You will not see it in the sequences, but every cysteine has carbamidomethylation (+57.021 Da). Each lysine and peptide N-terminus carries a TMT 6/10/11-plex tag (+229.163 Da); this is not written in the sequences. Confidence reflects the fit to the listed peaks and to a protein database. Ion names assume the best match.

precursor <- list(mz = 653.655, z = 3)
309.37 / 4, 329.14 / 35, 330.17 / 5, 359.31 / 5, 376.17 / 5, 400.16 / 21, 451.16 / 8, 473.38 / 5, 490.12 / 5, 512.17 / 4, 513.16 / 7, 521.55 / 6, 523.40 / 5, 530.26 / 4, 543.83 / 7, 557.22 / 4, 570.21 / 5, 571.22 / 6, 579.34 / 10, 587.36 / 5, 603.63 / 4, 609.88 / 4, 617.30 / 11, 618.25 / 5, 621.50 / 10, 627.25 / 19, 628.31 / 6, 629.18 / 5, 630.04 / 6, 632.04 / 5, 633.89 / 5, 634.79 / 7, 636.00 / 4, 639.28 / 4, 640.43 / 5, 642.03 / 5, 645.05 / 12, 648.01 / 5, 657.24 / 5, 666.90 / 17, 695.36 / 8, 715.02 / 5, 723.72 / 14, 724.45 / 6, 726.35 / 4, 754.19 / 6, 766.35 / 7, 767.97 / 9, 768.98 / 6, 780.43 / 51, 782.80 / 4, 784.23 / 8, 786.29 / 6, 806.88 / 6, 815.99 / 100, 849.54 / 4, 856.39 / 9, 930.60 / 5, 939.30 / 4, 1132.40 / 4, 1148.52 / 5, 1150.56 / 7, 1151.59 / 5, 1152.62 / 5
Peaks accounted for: y3 = 329.14, y4 = 400.16, y5 = 513.16, y6 = 570.21, b3 = 579.34, b9^2 = 617.30, y7 = 627.25, y7 13C = 628.31, b10^2 = 666.90, b11^2 = 695.36, b12^2 = 723.72, y8 = 726.35, b13^2 = 780.43, b14^2 = 815.99, y9-NH3 = 856.39, b7 = 939.30
Likeliest peptide: SYVSSGEM[Oxidation]M[Oxidation]VGGLAPGR (99%)
Modifications: oxidation on M8 and oxidation on M9; Molecular formula: C79[13C]4H136N21[15N]O28S2; Monoisotopic mass: 1957.9440 Da; Intensity explained: 55%; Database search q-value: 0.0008; Order not shown by the fragments: S1-V3, S4-E7, P15-R17

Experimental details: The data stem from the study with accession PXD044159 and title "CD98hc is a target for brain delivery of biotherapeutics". The sample was prepared from Homo sapiens. Protein cleavage by trypsin. The spectra come from Orbitrap Fusion, and fragmentation was by CID. The fragment scans are low resolution (about ±0.5 m/z).